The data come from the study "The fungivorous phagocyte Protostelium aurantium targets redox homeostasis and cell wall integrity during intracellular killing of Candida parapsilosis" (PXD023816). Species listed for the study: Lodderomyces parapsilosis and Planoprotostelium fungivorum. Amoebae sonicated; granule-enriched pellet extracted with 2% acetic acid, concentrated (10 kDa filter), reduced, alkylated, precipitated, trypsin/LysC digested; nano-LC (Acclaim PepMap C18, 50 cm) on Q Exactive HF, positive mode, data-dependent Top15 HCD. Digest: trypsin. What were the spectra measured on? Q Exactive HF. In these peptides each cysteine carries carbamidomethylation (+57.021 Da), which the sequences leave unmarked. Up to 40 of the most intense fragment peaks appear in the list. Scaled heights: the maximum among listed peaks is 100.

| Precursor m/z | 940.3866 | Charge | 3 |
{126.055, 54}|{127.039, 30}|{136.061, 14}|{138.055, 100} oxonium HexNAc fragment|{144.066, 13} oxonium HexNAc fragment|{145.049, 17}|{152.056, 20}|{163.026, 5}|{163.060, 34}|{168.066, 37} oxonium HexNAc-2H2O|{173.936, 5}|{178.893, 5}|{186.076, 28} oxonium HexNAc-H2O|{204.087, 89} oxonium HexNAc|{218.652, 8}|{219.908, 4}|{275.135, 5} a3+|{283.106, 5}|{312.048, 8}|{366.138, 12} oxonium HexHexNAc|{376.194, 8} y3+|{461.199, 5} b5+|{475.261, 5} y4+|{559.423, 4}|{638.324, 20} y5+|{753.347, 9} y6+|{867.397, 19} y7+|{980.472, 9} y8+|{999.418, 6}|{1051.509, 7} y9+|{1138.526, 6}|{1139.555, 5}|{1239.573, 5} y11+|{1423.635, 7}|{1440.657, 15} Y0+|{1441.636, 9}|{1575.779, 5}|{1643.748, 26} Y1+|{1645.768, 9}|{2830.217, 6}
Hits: {"SN(HexNAc2Hex6)TSALNDYVNSR": "90%"}
Modifications: an N-glycan of composition HexNAc2Hex6 on N2
Chemical formula: C110H179N21O64
Theoretical neutral mass: 2818.1398 Da
Error: -0.6 ppm
Cleavages seen: 8 of 12
From protein: Glucose-methanol-choline oxidoreductase N-terminal domain-containing protein (PROFUN_10592, A0A2P6ND13)
Protein positions: 354-366
Residues the ladder does not order: S1-N2, T3-S4, N11-R13